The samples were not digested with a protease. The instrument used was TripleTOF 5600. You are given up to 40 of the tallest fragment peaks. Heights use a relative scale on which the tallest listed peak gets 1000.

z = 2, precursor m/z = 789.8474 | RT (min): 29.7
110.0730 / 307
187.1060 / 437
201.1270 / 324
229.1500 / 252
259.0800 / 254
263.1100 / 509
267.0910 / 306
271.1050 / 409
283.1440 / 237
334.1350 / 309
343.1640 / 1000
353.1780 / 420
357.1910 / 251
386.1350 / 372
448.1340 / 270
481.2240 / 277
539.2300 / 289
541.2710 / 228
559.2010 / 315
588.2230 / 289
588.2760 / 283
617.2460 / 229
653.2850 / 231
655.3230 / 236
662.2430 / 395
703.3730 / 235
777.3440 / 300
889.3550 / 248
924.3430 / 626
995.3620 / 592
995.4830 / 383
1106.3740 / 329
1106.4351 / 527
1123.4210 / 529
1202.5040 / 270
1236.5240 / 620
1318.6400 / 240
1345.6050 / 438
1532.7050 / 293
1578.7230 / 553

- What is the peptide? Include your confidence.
  DVQLQAFDFEDDH
Chance of being right: 0.99

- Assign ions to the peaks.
  271.11 y2, 386.14 y3, 662.24 y5, 924.34 y7, 995.36 y8, 1123.42 y9, 1236.52 y10, 343.16 b3, 187.11 a2, 110.07 Imm-H

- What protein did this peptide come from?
  Lysosome-associated membrane glycoprotein 3 (LAMP3, Q9UQV4), residues 357 to 369.